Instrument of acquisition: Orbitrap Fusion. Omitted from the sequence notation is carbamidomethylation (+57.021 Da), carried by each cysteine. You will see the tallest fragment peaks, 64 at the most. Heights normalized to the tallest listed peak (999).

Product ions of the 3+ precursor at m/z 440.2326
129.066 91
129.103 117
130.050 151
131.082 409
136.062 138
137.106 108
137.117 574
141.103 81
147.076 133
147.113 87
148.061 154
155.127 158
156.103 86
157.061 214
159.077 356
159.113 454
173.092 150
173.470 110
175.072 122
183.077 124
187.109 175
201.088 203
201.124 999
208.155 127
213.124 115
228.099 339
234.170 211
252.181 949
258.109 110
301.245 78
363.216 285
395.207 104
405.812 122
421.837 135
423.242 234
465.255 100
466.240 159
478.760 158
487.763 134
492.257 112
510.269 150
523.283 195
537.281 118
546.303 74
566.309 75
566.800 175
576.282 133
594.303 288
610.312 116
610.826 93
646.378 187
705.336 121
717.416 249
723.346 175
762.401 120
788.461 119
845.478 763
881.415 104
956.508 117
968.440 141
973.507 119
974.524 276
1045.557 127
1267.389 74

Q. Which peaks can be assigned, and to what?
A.
mz,ion
129.066,GA internal
131.082,SA-CO internal
137.117,y1-H2O
147.076,SS-CO internal
155.127,y1
157.061,SS-H2O internal
159.077,SA internal
159.113,a2
173.092,AE-CO internal
175.072,SS internal
183.077,AE-H2O internal
187.109,b2
201.088,AE internal
208.155,AK(+8) internal
234.170,y2-H2O
252.181,y2
258.109,AEG internal
363.216,y3-H2O
395.207,K(+8)EE internal
423.242,y8²⁺
466.240,AK(+8)EE internal
478.760,y9-H2O²⁺
487.763,y9²⁺
492.257,y4-H2O
510.269,y4
523.283,y10²⁺
566.800,y11²⁺
610.312,y12²⁺
646.378,y5
717.416,y6
788.461,y7
845.478,y8
956.508,y9-H2O
974.524,y9
1045.557,y10

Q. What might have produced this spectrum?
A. VSSAEGAAK(+8)EEPK(+8) [0.99]

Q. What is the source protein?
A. Non-histone chromosomal protein HMG-14 (HMGN1, P05114), residues 6 to 18.